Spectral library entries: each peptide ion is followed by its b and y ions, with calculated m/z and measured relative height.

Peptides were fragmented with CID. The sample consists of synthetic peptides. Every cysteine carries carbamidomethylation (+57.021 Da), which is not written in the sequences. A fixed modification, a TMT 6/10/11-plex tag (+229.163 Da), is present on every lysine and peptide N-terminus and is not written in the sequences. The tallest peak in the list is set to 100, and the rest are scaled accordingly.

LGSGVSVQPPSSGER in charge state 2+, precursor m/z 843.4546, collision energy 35
343.25 9 <b(1)>
361.18 2 <y(3)>
400.28 5 <b(2)>
448.22 2 <y(4)>
487.31 7 <b(3)>
535.25 3 <y(5)>
544.33 15 <b(4)>
571.79 4 <y(11)++>
632.30 7 <y(6)>
643.40 20 <b(5)>
729.35 86 <y(7)>
730.43 42 <b(6)>
857.41 7 <y(8)>
956.48 12 <y(9)>
957.56 100 <b(8)>
1043.51 28 <y(10)>
1054.61 2 <b(9)>
1142.58 6 <y(11)>
1199.60 11 <y(12)>
1238.69 1 <b(11)>
1286.63 6 <y(13)>
1325.73 4 <b(12)>
1343.66 27 <y(14)>
1511.79 9 <b(14)>

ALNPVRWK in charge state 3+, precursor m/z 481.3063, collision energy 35
301.21 11 <b(1)>
359.73 4 <y(3)++>
376.28 36 <y(1)>
414.29 14 <b(2)>
440.78 50 <b(6)++>
457.79 4 <y(5)++>
514.81 11 <y(6)++>
528.33 100 <b(3)>
562.36 64 <y(2)>
571.36 7 <y(7)++>
724.46 7 <b(5)>

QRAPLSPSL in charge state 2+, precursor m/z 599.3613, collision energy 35
219.13 15 <y(2)>
316.19 67 <y(3)>
341.71 9 <b(4)++>
358.23 9 <b(1)>
398.26 27 <b(5)++>
403.22 21 <y(4)>
441.77 59 <b(6)++>
490.30 24 <b(7)++>
514.33 24 <b(2)>
516.30 3 <y(5)>
533.81 97 <b(8)++>
613.36 12 <y(6)>
682.42 3 <b(4)>
684.39 11 <y(7)>
795.50 45 <b(5)>
840.49 26 <y(8)>
882.54 100 <b(6)>
1066.62 5 <b(8)>

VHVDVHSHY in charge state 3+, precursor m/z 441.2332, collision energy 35
182.08 29 <y(1)>
233.65 11 <b(2)++>
272.12 14 <y(4)++>
283.19 9 <b(3)++>
319.14 10 <y(2)>
321.65 56 <y(5)++>
329.24 9 <b(1)>
340.70 68 <b(4)++>
379.17 12 <y(6)++>
390.23 16 <b(5)++>
406.17 20 <y(3)>
428.70 47 <y(7)++>
458.76 9 <b(6)++>
466.30 59 <b(2)>
497.23 6 <y(8)++>
502.28 20 <b(7)++>
543.23 20 <y(4)>
565.37 7 <b(3)>
570.81 100 <b(8)++>
642.30 13 <y(5)>
680.39 37 <b(4)>
757.33 21 <y(6)>
779.46 8 <b(5)>
856.39 2 <y(7)>
916.52 1 <b(6)>
1003.55 2 <b(7)>

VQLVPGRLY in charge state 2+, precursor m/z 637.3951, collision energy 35
295.17 5 <y(2)>
329.24 28 <b(1)>
352.71 2 <y(6)++>
457.30 27 <b(2)>
473.28 2 <y(8)++>
490.32 60 <b(7)++>
508.29 3 <y(4)>
546.86 32 <b(8)++>
570.38 44 <b(3)>
605.34 58 <y(5)>
669.45 100 <b(4)>
704.41 18 <y(6)>
766.50 2 <b(5)>
817.49 20 <y(7)>
823.52 3 <b(6)>
945.55 47 <y(8)>

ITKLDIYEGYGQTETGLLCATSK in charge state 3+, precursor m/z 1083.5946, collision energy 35
343.25 4 <b(1)>
376.28 16 <y(1)>
401.28 3 <b(3)++>
444.30 3 <b(2)>
457.83 5 <b(4)++>
463.31 22 <y(2)>
515.34 76 <b(5)++>
539.81 2 <y(8)++>
564.36 25 <y(3)>
571.88 10 <b(6)++>
590.33 3 <y(9)++>
635.39 31 <y(4)>
653.41 21 <b(7)++>
654.86 4 <y(10)++>
705.38 3 <y(11)++>
717.93 28 <b(8)++>
746.44 42 <b(9)++>
769.41 2 <y(12)++>
795.42 97 <y(5)>
797.92 9 <y(13)++>
801.56 9 <b(3)>
827.98 43 <b(10)++>
856.49 18 <b(11)++>
879.45 8 <y(14)++>
907.96 10 <y(15)++>
908.51 86 <y(6)>
914.64 10 <b(4)>
920.52 56 <b(12)++>
971.04 34 <b(13)++>
972.48 8 <y(16)++>
1021.59 27 <y(7)>
1029.67 46 <b(5)>
1035.56 45 <b(14)++>
1054.01 6 <y(17)++>
1086.09 4 <b(15)++>
1110.56 2 <y(18)++>
1114.60 59 <b(16)++>
1142.75 17 <b(6)>
1171.14 100 <b(17)++>
1179.66 45 <y(9)>
1224.61 1 <y(20)++>
1227.68 84 <b(18)++>
1305.82 18 <b(7)>
1307.70 28 <b(19)++>
1308.70 33 <y(10)>
1343.21 22 <b(20)++>
1393.74 15 <b(21)++>
1403.24 1 <y(21)++>
1409.75 31 <y(11)>
1434.86 27 <b(8)>
1437.25 7 <b(22)++>
1453.76 9 <y(22)++>
1491.88 10 <b(9)>
1537.81 9 <y(12)>
1594.83 15 <y(13)>
1654.95 14 <b(10)>
1711.97 5 <b(11)>
1757.89 2 <y(14)>
1814.92 6 <y(15)>
1840.03 6 <b(12)>
1941.07 1 <b(13)>
1943.96 2 <y(16)>